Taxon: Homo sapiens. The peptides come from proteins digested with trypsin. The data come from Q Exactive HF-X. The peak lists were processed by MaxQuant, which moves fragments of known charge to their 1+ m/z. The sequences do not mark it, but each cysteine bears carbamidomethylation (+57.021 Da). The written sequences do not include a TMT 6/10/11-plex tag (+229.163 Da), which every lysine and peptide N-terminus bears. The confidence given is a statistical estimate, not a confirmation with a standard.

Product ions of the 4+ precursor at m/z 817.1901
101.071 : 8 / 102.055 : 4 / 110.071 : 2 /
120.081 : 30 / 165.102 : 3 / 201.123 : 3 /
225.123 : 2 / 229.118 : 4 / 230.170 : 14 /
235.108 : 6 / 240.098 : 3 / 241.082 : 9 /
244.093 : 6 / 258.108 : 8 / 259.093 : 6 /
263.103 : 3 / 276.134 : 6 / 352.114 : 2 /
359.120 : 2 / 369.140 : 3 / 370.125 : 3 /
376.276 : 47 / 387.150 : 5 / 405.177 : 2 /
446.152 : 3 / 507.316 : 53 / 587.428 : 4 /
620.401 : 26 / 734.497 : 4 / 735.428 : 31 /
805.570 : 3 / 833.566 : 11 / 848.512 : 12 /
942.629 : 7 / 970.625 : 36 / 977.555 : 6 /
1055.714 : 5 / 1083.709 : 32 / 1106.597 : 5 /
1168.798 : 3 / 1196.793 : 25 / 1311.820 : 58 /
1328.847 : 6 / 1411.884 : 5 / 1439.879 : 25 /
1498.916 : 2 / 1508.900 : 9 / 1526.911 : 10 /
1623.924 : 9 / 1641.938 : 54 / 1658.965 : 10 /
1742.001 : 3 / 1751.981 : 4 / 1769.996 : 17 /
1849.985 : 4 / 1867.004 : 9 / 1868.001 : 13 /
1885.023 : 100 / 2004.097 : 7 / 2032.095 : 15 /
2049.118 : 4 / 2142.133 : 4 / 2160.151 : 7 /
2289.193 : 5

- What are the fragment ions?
  y1 376.276
y2 507.316
y3 620.401
y4 735.428
y5 848.512
y6 977.555
y7 1106.597
b1 587.428
b2 734.497
b3 833.566
b4 970.625
b5 1083.709
b6 1196.793
b7 1311.820
b8 1439.879
b9 1526.911
b10 1641.938
b11 1769.996
b12 1885.023
b13 2032.095
b14 2160.151
b15 2289.193
b9-H2O 1508.900
b10-H2O 1623.924
b11-H2O 1751.981
b12-H2O 1867.004
b12-NH3 1868.001
b14-H2O 2142.133
a3 805.570
a4 942.629
a5 1055.714
a6 1168.798
a8 1411.884
a9 1498.916
a11 1742.001
a13 2004.097
int(LD-CO) 201.123
int(LD) 229.118
int(DF-CO) 235.108
int(QE-H2O) 240.098
int(EE-H2O) 241.082
int(DQ) 244.093
int(QE) 258.108
int(EE) 259.093
int(DF) 263.103
int(FQ) 276.134
int(DQD) 359.120
int(QEE-H2O) 369.140
int(QEE) 387.150
int(FQE) 405.177
int(DQSD) 446.152
imm Q 101.071
imm E 102.055
imm H 110.071
imm F 120.081
whole tag 230.170

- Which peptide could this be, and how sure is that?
  KFVHLLDQSDQDFQEELDLMK
Reliability: high
Lower-ranked matches: n/a

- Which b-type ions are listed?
  b1, b2, b3, b4, b5, b6, b7, b8, b9, b10, b11, b12, b13, b14 and b15.

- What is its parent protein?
  Ras GTPase-activating-like protein IQGAP1 (IQGAP1, P46940), residues 871 to 891.

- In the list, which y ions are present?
  y1, y2, y3, y4, y5, y6 and y7.

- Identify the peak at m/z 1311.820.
  At m/z 1311.820 the ion is b7, which denotes the first 7 residues (KFVHLLD), charge 1+.